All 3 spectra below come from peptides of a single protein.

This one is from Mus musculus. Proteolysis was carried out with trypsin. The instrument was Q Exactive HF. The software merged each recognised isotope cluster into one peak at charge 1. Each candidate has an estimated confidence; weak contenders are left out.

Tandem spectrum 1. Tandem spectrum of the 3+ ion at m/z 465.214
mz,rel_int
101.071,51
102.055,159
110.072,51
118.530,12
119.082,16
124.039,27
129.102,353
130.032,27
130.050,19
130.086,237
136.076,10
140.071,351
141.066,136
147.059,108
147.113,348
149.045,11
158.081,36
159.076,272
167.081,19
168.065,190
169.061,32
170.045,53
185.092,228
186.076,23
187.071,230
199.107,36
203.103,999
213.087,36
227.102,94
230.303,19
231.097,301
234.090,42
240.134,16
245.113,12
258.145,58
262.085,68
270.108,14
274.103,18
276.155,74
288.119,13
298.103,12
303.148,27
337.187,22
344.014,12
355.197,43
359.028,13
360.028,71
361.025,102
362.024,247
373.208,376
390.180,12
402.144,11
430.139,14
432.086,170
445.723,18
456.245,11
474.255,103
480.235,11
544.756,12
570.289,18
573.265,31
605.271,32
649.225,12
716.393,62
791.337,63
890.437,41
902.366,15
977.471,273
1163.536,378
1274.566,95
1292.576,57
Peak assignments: 102.055 [imm. E] | 129.102 [y1-H2O] | 130.086 [y1-NH3] | 147.113 [y1] | 159.076 [internal EG-CO] | 169.061 [internal EG-H2O] | 187.071 [internal EG] | 199.107 [internal TP] | 203.103 [a2] | 213.087 [b2-H2O] | 227.102 [internal PE] | 231.097 [b2] | 234.090 [internal SC[+71.0371]-CO] | 258.145 [y2-H2O] | 262.085 [internal SC[+71.0371]] | 270.108 [b3-H2O] | 274.103 [internal GES] | 276.155 [y2] | 288.119 [b3] | 303.148 [internal C[+71.0371]K] | 355.197 [y3-H2O] | 373.208 [y3] | 390.180 [internal SC[+71.0371]K] | 445.723 [y7 2+] | 456.245 [y4-H2O] | 474.255 [y4] | 480.235 [y8-H2O 2+] | 544.756 [y9-H2O 2+] | 570.289 [y5-H2O] | 573.265 [y10-H2O 2+] | 716.393 [y6] | 890.437 [y7] | 902.366 [b8-H2O] | 977.471 [y8] | 1163.536 [y10] | 1274.566 [y11-H2O] | 1292.576 [y11]
Sequences that fit:
1) TEGESC[+71.0371]KNTPEK [strong, 90%]

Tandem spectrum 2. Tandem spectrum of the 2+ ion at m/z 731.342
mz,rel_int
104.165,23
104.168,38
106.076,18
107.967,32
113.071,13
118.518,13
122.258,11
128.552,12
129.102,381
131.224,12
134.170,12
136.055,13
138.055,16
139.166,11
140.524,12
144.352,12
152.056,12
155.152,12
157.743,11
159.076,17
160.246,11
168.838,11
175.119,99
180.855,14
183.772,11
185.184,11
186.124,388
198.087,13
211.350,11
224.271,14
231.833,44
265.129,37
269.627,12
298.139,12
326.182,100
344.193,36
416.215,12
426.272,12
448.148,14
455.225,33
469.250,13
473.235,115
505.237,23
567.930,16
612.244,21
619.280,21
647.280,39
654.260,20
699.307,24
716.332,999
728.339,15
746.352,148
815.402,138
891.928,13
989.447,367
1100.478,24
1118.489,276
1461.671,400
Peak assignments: 159.076 [b2] | 175.119 [y1] | 186.124 [internal GK] | 198.087 [b3-H2O] | 326.182 [b4-H2O] | 344.193 [b4] | 416.215 [internal TGKE] | 455.225 [b5-H2O] | 473.235 [b5] | 505.237 [y4] | 619.280 [y5] | 647.280 [b6] | 699.307 [y6-NH3] | 716.332 [y6] | 728.339 [b7-H2O] | 746.352 [b7] | 815.402 [y7] | 989.447 [y8] | 1100.478 [y9-H2O] | 1118.489 [y9] | 1461.671 [p]
Sequences that fit:
1) GTGKEC[+71.0371]VPNSNER [strong, 90%]

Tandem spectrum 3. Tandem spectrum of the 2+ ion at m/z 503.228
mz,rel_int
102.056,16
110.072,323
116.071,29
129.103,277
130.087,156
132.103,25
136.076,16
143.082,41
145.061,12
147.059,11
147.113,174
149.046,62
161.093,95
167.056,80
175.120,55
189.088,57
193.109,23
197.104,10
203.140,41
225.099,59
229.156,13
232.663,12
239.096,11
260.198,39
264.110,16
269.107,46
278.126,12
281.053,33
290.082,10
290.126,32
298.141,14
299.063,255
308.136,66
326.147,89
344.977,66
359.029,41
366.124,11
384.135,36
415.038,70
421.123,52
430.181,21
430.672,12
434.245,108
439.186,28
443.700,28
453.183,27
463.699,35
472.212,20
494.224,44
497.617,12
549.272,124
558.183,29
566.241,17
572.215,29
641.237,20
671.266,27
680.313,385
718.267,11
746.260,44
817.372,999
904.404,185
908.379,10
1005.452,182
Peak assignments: 110.072 [imm. H] | 129.103 [y1-H2O] | 130.087 [y1-NH3] | 147.113 [y1] | 161.093 [a2] | 189.088 [b2] | 197.104 [internal SH-CO] | 225.099 [internal SH] | 260.198 [y2] | 269.107 [internal HM] | 290.082 [internal DC[+71.0371]] | 308.136 [b3-H2O] | 326.147 [b3] | 384.135 [internal HMD] | 421.123 [internal MDC[+71.0371]] | 430.181 [b7 2+] | 434.245 [y3] | 443.700 [y7-H2O 2+] | 494.224 [p-H2O 2+] | 549.272 [y4] | 558.183 [internal HMDC[+71.0371]] | 572.215 [b5] | 680.313 [y5] | 718.267 [a6] | 746.260 [b6] | 817.372 [y6] | 904.404 [y7] | 1005.452 [p]
Sequences that fit:
1) TSHMDC[+71.0371]IK [strong, 90%]

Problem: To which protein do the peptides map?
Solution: Serotransferrin (TF, Q29443, Bos taurus).

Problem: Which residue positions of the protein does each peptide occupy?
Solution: TSHMDCIK (61-68), TEGESCKNTPEK (436-447), GTGKECVPNSNER (527-539).

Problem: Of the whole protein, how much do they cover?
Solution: covered=33; length=704 residues; coverage=5%